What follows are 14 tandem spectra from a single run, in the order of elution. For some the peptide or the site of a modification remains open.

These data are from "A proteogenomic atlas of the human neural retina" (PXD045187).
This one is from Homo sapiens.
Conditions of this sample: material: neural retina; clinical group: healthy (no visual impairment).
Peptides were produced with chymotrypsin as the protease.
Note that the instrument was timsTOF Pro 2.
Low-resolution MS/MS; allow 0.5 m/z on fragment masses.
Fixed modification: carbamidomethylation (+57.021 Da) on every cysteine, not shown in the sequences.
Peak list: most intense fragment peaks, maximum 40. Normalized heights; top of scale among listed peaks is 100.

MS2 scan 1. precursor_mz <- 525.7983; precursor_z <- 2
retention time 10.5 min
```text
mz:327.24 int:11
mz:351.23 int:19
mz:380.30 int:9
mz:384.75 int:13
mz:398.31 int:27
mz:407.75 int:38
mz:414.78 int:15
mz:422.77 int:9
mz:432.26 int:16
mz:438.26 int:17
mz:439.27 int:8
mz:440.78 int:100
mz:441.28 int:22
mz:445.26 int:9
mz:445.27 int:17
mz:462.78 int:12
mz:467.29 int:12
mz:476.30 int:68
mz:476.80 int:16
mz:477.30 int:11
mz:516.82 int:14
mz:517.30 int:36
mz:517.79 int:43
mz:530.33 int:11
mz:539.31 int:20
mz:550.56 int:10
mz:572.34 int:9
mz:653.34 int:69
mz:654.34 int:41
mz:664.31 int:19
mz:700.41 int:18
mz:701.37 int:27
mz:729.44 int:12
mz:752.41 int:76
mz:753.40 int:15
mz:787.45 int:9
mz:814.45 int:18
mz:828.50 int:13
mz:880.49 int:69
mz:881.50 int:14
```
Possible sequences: {"VAKVNTSKGF": "almost certain, 99%"}
Precursor mass error: -4.7 ppm
Observed mass: 1049.582 Da
Ions assigned:
- y(8)++, 440.78
- y(7)+, 752.41
- y(6)+, 653.34
- y(8)+, 880.49
- y(9)++, 476.30
- b(4)+, 398.31
- y(5)+, 539.31
- y(3)+, 351.23
- b(7)+, 700.41
- y(4)+, 438.26
- y(7)+ M+1, 753.40
- prec-H2O++, 516.82
- y(8)+ M+1, 881.50
- b(8)+, 828.50
- y(6)++, 327.24
- b(4)-H2O+, 380.30

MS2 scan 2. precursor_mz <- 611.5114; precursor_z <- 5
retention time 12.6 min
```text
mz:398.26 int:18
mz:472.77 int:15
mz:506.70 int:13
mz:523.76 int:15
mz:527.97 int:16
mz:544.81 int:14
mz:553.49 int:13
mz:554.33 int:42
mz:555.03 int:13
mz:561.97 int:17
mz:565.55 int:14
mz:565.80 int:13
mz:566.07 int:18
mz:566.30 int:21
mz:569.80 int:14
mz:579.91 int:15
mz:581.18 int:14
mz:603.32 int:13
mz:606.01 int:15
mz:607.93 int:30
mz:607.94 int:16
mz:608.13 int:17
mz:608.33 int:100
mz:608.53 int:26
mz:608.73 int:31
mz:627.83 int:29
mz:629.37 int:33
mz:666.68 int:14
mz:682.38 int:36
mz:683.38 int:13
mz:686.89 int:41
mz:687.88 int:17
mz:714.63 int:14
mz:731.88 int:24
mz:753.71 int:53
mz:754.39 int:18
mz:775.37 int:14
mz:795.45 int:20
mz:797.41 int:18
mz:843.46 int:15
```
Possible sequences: {"KAKRKTDRGTDDSPKDSQEDLQERHL": "highly likely, 90%"}
Precursor mass error: -2.6 ppm
Observed mass: 3052.521 Da
Ions assigned:
- b(20)+++, 753.71
- y(4)+, 554.33
- b(12)++, 686.89
- y(5)+, 682.38
- b(11)++, 629.37
- prec-H2O^5, 607.93
- y(6)+, 795.45
- y(5)+ M+1, 683.38

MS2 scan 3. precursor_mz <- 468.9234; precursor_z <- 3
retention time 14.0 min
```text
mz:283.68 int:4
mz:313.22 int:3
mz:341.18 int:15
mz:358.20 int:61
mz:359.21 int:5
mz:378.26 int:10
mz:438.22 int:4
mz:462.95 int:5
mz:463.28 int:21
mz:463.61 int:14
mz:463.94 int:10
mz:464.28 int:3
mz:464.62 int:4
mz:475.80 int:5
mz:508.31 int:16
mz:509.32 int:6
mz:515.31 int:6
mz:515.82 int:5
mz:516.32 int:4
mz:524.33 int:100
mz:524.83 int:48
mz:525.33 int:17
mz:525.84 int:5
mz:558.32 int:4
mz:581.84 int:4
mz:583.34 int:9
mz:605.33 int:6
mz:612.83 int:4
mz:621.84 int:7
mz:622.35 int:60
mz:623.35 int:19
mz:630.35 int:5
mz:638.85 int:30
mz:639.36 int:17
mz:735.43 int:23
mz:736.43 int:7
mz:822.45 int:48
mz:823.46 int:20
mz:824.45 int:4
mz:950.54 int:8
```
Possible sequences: {"KNDPKSINSRVF": "almost certain, 99%"}
Precursor mass error: -2.7 ppm
Observed mass: 1403.748 Da
Ions assigned:
- y(9)++, 524.33
- b(3)+, 358.20
- y(5)+, 622.35
- y(7)+, 822.45
- y(11)++, 638.85
- y(6)+, 735.43
- prec-H2O+++, 463.28
- y(7)+ M+1, 823.46
- y(5)+ M+1, 623.35
- y(4)+, 508.31
- b(3)-NH3+, 341.18
- b(5)+, 583.34
- y(8)+, 950.54
- y(6)+ M+1, 736.43
- y(9)-H2O++, 515.31
- y(5)-NH3+, 605.33
- y(4)+ M+1, 509.32
- y(8)++, 475.80
- b(4)-NH3+, 438.22
- y(10)++, 581.84

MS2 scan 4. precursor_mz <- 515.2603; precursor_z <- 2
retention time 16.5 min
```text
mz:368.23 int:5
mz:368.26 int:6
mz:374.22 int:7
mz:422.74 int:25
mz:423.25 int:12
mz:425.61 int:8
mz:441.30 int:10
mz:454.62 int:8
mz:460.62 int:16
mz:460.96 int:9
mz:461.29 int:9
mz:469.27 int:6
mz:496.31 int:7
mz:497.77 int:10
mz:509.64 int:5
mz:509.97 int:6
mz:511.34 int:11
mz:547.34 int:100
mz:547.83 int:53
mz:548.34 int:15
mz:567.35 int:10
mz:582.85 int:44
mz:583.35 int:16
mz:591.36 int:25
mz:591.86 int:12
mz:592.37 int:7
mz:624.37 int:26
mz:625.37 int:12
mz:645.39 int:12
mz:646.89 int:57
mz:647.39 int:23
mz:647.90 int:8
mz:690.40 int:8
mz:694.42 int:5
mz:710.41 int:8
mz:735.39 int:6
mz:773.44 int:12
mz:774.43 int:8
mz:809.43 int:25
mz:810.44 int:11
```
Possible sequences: {"GYGQGAGALVH": "highly likely, 85%"}
Precursor mass error: +2.0 ppm
Observed mass: 1028.506 Da
Ions assigned:
- y(7)+, 624.37
- b(7)+, 591.36
- y(9)+, 809.43
- y(7)+ M+1, 625.37
- y(9)+ M+1, 810.44
- y(6)+, 567.35
- y(5)+, 496.31
- y(8)-NH3+, 735.39
- y(3)+, 368.26

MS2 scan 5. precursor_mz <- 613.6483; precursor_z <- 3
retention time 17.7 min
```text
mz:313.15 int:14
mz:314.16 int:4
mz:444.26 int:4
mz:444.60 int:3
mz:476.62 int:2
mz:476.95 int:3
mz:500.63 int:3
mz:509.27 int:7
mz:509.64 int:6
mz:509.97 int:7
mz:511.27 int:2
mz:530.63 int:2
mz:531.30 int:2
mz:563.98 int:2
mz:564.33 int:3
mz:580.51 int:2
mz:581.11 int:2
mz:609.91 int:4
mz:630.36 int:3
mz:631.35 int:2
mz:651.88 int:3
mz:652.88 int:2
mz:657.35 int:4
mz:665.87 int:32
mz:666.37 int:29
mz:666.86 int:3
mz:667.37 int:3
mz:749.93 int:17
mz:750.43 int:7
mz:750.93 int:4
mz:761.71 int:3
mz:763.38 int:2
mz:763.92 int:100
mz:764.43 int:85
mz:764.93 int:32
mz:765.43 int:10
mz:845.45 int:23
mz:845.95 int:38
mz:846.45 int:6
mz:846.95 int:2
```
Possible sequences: {"RKGNYAERVGAGAPVYM": "highly likely, 90%"}
Precursor mass error: -1.4 ppm
Observed mass: 1837.923 Da
Ions assigned:
- b(15)++, 763.92
- b(13)++, 665.87
- b(16)++, 845.45
- y(2)+, 313.15
- y(4)+, 509.27
- b(12)++, 630.36

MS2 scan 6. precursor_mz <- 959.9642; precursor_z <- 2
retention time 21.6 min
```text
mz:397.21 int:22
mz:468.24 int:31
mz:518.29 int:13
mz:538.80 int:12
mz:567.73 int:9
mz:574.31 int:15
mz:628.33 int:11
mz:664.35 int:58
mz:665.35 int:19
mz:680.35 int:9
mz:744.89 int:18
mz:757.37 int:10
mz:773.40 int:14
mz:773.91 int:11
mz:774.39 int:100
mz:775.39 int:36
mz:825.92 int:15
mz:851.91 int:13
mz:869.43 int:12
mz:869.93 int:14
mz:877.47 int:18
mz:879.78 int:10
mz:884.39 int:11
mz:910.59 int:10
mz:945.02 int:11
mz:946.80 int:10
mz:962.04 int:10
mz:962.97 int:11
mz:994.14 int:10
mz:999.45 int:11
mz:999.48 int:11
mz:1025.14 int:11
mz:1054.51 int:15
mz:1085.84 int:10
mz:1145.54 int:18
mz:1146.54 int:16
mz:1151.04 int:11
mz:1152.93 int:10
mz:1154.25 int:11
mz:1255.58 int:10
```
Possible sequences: {"SAPVYQQPQQQPVAQSY": "highly likely, 90%"}
Precursor mass error: -4.3 ppm
Observed mass: 1917.914 Da
Ions assigned:
- b(7)+, 774.39
- y(6)+, 664.35
- b(7)+ M+1, 775.39
- y(4)+, 468.24
- y(3)+, 397.21
- y(6)+ M+1, 665.35
- y(10)+, 1145.54
- y(10)+ M+1, 1146.54
- b(5)+, 518.29
- b(6)-H2O+, 628.33
- b(9)+, 999.48
- b(11)+, 1255.58
- b(7)-NH3+, 757.37

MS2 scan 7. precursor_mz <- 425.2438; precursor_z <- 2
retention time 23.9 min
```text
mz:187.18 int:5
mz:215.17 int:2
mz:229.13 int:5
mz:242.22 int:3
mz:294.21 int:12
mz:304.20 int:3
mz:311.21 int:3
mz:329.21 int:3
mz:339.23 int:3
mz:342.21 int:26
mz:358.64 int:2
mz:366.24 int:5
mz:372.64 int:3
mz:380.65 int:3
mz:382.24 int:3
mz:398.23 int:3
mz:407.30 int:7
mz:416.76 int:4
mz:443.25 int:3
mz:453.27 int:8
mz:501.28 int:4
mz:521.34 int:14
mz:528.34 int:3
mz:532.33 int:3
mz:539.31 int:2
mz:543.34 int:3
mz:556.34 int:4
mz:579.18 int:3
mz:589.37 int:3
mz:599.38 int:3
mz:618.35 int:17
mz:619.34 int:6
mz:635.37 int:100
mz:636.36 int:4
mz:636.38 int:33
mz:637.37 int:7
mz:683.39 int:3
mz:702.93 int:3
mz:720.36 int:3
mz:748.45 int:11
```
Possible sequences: {"TINNLKF": "almost certain, 98%"}
Precursor mass error: -3.0 ppm
Observed mass: 848.473 Da
Ions assigned:
- y(5)+, 635.37
- y(5)-NH3+, 618.35
- y(4)+, 521.34
- y(2)+, 294.21
- y(6)+, 748.45
- y(3)+, 407.30
- y(5)-NH3+ M+1, 619.34
- a(2)+, 187.18
- y(5)+ M+1, 636.36
- b(5)+, 556.34
- a(5)+, 528.34
- b(3)+, 329.21
- b(4)+, 443.25
- b(3)-H2O+, 311.21
- b(2)+, 215.17
- b(5)-NH3+, 539.31

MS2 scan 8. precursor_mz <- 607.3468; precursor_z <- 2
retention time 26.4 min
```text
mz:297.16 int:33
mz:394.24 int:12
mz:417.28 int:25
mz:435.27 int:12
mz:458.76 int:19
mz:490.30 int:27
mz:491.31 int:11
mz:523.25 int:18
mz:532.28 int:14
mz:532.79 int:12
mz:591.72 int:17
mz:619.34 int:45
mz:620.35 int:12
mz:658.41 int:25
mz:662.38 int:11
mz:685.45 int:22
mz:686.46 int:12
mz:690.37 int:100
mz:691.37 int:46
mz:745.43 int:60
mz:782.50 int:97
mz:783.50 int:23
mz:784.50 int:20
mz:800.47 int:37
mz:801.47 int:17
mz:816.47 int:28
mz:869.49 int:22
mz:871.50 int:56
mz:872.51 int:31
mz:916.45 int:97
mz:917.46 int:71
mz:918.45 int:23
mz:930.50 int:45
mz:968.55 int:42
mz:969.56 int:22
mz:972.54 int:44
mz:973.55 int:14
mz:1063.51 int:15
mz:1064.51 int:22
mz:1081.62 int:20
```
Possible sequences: {"AGLTADARIVIN": "almost certain, 99%"}
Precursor mass error: -3.0 ppm
Observed mass: 1212.679 Da
Ions assigned:
- y(8)+, 871.50
- y(9)+, 972.54
- b(10)+, 968.55
- y(7)+, 800.47
- y(8)+ M+1, 872.51
- b(9)+, 869.49
- b(11)-NH3+, 1064.51
- y(6)+, 685.45
- b(10)+ M+1, 969.56
- b(11)+, 1081.62
- y(7)+ M+1, 801.47
- y(9)+ M+1, 973.55
- y(6)+ M+1, 686.46
- b(9)++, 435.27

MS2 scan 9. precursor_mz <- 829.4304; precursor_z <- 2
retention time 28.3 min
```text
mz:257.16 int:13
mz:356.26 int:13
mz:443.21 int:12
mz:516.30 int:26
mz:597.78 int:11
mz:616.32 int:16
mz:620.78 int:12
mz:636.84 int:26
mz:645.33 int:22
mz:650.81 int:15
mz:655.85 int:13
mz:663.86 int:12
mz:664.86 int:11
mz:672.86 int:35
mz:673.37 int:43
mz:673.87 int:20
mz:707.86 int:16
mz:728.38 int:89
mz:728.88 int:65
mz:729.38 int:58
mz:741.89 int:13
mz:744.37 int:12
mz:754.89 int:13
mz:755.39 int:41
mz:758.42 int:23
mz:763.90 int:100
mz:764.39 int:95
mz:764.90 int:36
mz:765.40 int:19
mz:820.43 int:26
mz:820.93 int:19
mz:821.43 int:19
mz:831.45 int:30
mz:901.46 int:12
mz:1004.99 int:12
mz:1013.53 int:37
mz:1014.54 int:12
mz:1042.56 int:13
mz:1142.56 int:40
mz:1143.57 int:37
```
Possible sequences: {"LIEMEQRLEQGQAI": "almost certain, 99%"}
Precursor mass error: -2.6 ppm
Observed mass: 1656.846 Da
Ions assigned:
- b(13)++ or y(13)-H2O++, 763.90
- b(12)++, 728.38
- b(9)+, 1142.56
- b(8)+, 1013.53
- y(5)+, 516.30
- prec-H2O++, 820.43
- y(7)+, 758.42
- y(6)+, 645.33
- b(5)+, 616.32
- y(9)+, 1042.56
- b(3)+, 356.26
- b(6)+, 744.37
- b(8)+ M+1, 1014.54

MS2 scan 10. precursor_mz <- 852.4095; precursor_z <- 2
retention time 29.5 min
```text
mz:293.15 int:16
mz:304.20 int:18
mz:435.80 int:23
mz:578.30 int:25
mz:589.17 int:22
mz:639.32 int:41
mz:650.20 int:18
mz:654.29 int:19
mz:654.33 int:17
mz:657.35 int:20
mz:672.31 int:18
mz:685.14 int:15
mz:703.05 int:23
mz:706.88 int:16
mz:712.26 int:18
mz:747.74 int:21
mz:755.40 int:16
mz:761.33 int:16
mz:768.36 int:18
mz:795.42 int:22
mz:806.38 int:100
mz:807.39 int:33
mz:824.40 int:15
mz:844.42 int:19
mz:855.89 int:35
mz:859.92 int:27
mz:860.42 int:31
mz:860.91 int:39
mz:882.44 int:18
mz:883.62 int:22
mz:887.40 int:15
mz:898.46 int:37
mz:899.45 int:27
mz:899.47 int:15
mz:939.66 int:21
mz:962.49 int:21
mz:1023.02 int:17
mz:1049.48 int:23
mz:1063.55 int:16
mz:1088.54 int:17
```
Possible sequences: {"GEIENIELPMDTKTN": "less likely, 30%"}
Observed mass: 1702.804 Da
Ions assigned:
- y(7)+, 806.38
- b(6)-NH3+, 639.32
- b(8)+, 898.46
- y(7)+ M+1, 807.39
- y(5)+, 578.30
- y(12)++, 703.05
- b(7)-NH3+, 768.36

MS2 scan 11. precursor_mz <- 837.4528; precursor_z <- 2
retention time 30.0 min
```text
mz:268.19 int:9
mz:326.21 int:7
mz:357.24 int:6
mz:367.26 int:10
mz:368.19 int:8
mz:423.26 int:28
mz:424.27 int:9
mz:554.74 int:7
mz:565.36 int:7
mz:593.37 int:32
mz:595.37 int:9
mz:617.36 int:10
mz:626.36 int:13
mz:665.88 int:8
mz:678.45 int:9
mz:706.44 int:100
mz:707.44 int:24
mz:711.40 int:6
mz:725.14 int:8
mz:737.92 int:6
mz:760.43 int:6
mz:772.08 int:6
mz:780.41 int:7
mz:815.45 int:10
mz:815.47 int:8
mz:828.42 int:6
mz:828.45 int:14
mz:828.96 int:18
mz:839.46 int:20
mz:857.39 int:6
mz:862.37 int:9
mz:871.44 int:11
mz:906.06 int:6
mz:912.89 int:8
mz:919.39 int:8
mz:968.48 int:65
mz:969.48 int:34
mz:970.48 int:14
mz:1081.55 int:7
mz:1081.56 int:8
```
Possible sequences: {"VTLAAHLPAEFTPAVH": "highly likely, 90%"}
Precursor mass error: -1.6 ppm
Observed mass: 1672.891 Da
Ions assigned:
- b(7)+, 706.44
- y(9)+, 968.48
- y(9)+ M+1, 969.48
- b(6)+, 593.37
- y(4)+, 423.26
- b(7)+ M+1, 707.44
- prec-H2O++, 828.45
- b(12)++, 626.36
- y(8)+, 871.44
- b(4)-H2O+, 367.26
- a(7)+, 678.45
- y(4)+ M+1, 424.27
- y(10)+, 1081.56
- a(6)+, 565.36
- y(3)+, 326.21
- a(4)+, 357.24

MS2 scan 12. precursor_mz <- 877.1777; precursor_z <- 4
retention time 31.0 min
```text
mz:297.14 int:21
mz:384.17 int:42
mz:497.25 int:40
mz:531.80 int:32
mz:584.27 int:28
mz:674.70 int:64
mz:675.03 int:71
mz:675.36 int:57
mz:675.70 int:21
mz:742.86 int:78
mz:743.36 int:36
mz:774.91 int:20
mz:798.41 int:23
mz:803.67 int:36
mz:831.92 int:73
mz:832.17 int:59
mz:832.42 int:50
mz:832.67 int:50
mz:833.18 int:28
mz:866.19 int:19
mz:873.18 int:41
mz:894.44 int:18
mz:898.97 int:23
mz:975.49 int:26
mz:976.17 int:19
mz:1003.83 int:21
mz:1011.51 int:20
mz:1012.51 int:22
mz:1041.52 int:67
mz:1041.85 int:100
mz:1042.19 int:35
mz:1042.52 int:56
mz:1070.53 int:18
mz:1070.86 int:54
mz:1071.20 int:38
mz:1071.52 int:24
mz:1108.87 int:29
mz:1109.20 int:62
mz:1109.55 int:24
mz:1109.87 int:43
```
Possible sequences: unassigned
Observed mass: 3504.682 Da

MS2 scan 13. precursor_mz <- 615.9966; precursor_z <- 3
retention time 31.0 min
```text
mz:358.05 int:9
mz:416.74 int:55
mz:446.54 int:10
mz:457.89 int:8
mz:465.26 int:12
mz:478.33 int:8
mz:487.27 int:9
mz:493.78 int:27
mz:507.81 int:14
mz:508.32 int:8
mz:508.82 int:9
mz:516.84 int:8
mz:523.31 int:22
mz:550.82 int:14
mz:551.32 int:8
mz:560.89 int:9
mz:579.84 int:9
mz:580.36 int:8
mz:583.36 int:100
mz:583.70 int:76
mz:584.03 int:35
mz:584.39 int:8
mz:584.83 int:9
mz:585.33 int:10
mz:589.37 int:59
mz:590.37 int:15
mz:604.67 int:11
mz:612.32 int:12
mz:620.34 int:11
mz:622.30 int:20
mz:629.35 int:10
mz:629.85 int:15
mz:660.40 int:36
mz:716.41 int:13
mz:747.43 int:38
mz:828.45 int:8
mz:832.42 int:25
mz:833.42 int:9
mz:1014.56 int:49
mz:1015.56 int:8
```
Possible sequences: {"RRAS(+79.97)APLPGLSAPGRLF": "highly likely, 85%"}
Precursor mass error: -5.1 ppm
Observed mass: 1844.968 Da
Ions assigned:
- prec-H3PO4+++, 583.36
- y(5)+, 589.37
- b(7)++ or b(8)-H3PO4++, 416.74
- y(10)+, 1014.56
- y(7)+, 747.43
- y(6)+, 660.40
- b(9)++, 493.78
- b(7)+, 832.42
- a(4)+ or b(15)+++, 523.31
- b(5)+, 622.30
- y(5)+ M+1, 590.37
- y(10)++, 507.81
- b(8)++, 465.26
- b(12)-H2O++, 620.34
- b(12)++ or b(13)-H3PO4++, 629.35
- b(7)+ M+1, 833.42
- b(12)-H3PO4++, 580.36
- b(4)+, 551.32
- y(10)+ M+1, 1015.56

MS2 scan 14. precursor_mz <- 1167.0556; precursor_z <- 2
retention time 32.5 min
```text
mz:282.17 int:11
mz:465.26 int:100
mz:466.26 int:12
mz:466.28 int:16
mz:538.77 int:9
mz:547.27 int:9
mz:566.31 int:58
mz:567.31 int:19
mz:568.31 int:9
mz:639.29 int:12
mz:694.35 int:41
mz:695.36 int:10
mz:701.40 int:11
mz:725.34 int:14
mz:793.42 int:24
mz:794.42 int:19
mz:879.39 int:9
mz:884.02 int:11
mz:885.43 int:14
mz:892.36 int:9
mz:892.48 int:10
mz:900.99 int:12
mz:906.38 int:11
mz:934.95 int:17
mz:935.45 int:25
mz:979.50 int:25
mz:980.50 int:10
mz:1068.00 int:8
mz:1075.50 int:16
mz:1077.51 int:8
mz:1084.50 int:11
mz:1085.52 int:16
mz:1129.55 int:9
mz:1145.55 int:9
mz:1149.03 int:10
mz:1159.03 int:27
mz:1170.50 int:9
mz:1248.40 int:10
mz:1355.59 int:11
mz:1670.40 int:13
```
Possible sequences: {"SPHSTEVDDSLSVSVVQTPTTF": "highly likely, 90%"}
Precursor mass error: -4.5 ppm
Observed mass: 2332.097 Da
Ions assigned:
- y(4)+, 465.26
- y(5)+, 566.31
- y(6)+, 694.35
- prec-NH3++, 1159.03
- y(9)+, 979.50
- y(7)+, 793.42
- y(5)+ M+1, 567.31
- b(18)++, 934.95
- y(20)++ or b(21)-H2O++, 1075.50
- b(6)+, 639.29
- y(4)+ M+1, 466.26
- b(21)++, 1084.50
- y(9)+ M+1, 980.50
- y(6)+ M+1, 695.36
- y(8)+, 892.48